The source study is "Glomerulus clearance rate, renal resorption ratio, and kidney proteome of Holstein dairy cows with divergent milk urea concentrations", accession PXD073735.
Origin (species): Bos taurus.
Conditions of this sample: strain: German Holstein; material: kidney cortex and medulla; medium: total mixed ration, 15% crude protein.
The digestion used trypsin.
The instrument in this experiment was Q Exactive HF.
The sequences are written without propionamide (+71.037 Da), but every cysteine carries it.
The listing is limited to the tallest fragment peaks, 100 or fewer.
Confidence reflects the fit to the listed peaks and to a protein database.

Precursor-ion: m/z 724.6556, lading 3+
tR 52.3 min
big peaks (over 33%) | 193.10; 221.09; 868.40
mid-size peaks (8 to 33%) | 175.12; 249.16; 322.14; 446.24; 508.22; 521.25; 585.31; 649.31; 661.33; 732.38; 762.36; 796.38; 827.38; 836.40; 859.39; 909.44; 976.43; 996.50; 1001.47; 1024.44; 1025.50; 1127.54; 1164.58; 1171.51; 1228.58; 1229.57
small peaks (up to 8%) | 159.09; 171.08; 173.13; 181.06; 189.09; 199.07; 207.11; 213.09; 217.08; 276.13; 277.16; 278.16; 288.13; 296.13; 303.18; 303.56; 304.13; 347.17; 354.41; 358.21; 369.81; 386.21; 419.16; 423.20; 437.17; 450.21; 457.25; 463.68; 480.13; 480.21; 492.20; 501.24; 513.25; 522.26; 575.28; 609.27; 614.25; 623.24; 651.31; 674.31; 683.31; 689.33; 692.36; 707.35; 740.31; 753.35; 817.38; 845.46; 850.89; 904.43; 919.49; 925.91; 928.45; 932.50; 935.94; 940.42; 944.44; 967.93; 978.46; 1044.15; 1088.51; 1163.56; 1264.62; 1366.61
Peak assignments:
- 175.12: y1
- 189.09: int TD-CO
- 193.10: a2
- 199.07: int TD-H2O
- 213.09: int DP
- 217.08: int TD
- 221.09: b2
- 276.13: int FQ
- 303.18: y2
- 304.13: b3-H2O
- 322.14: b3
- 347.17: int FQA
- 386.21: y3-CH4SO
- 419.16: b4-H2O
- 437.17: b4
- 450.21: y3
- 457.25: y4-CH4SO
- 463.68: b9-H2O²⁺
- 508.22: int PDTGH
- 521.25: y4
- 585.31: y5-CH4SO
- 609.27: int PDTGHT
- 623.24: b12-H2O²⁺
- 649.31: y5
- 683.31: y11²⁺
- 732.38: y6-CH4SO
- 753.35: y13-H2O²⁺
- 762.36: y13²⁺
- 796.38: y6
- 836.40: y15-CH4SO²⁺
- 845.46: y7-CH4SO
- 859.39: y15-H2O²⁺
- 868.40: y15²⁺
- 909.44: y7
- 925.91: y16²⁺
- 932.50: y8-CH4SO
- 944.44: y17-CH4SO²⁺
- 967.93: y17-NH3²⁺
- 976.43: y17²⁺
- 978.46: y8-H2O
- 996.50: y8
- 1127.54: y9
- 1164.58: y10-CH4SO
- 1228.58: y10
- 1229.57: y10 isotope
Candidate: GYTDPDTGHTMSLFQAM(+15.99)QR (0.99)
Formula: C91H138N26O32S2
Monoisotopic mass: 2170.9412 Da
Intensity explained: 69%
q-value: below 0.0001
Source protein: Epiplakin 1 (EPPK1, A0A3Q1LMV9)
Location: 1975-1993
Protein's organism: Bos taurus
Neutral mass: 2170.945 Da